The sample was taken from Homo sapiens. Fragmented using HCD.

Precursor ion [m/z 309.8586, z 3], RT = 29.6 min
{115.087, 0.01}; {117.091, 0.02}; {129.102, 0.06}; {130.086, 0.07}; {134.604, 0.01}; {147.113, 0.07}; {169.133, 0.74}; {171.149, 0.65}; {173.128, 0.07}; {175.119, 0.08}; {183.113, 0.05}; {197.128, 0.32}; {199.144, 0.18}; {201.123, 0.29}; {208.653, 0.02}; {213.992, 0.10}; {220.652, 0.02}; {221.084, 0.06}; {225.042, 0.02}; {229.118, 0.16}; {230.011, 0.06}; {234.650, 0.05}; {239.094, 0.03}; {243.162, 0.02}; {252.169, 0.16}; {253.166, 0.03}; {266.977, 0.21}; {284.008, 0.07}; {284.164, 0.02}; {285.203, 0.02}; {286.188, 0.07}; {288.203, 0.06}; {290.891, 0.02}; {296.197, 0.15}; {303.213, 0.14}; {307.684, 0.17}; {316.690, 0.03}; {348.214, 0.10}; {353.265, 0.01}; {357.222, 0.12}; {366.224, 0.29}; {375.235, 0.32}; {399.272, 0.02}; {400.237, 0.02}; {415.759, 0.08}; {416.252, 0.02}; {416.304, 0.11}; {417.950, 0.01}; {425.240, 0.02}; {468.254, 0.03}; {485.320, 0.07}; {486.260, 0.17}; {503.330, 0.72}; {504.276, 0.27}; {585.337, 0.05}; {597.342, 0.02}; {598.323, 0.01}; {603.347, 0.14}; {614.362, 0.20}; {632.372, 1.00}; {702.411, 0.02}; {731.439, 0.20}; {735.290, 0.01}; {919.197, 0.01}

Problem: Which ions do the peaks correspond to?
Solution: y1-H2O (129.102) | y1-NH3 (130.086) | y1 (147.113) | a2 (169.133) | int VV-CO (171.149) | int SL-CO (173.128) | int SL-H2O (183.113) | b2 (197.128) | int VV (199.144) | int SL (201.123) | y3++ (208.653) | int VE (229.118) | y4-H2O++ (243.162) | y4++ (252.169) | y2-H2O (285.203) | y2-NH3 (286.188) | b3 (296.197) | y2 (303.213) | y5-H2O++ (307.684) | y5++ (316.690) | y6-H2O++ (357.222) | y6++ (366.224) | y3-NH3 (399.272) | y7++ (415.759) | b4 (425.240) | y4-H2O (485.320) | y4 (503.330) | y5-H2O (614.362) | y5 (632.372) | y6 (731.439)

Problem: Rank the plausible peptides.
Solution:
#1 PVVESLRK, secure